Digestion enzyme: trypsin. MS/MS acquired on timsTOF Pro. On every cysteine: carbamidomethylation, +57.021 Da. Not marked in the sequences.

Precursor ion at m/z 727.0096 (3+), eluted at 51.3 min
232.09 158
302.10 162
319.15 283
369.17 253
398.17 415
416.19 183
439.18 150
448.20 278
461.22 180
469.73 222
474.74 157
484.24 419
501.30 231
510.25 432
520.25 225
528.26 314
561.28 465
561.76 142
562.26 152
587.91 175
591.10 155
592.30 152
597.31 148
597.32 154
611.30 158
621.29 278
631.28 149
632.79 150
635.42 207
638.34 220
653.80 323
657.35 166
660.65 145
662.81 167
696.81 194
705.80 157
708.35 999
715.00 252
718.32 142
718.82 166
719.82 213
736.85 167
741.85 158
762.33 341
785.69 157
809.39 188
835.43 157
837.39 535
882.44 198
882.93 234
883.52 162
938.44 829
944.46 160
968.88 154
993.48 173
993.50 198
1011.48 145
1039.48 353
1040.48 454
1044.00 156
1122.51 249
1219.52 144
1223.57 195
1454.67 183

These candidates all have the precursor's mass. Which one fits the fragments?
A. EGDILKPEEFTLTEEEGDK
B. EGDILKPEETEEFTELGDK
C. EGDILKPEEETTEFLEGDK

C, EGDILKPEEETTEFLEGDK.

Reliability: 99%
Fragment matches:
319.15 → y3+
448.20 → y4+
561.28 → y5+
708.35 → y6+
837.39 → y7+
938.44 → y8+
469.73 → y8++
1039.48 → y9+
520.25 → y9++
762.33 → y13++
882.93 → y15++
302.10 → b3+
528.26 → b5+
882.44 → b8+
1011.48 → b9+
621.29 → b11++
510.25 → b5-H2O+
638.34 → b6-H2O+
993.50 → b9-H2O+
1122.51 → b10-H2O+
561.76 → b10-H2O++
562.26 → b10-NH3++
1223.57 → b11-H2O+
662.81 → b12-H2O++
484.24 → int. KPEE
1040.48 → y9+ isotope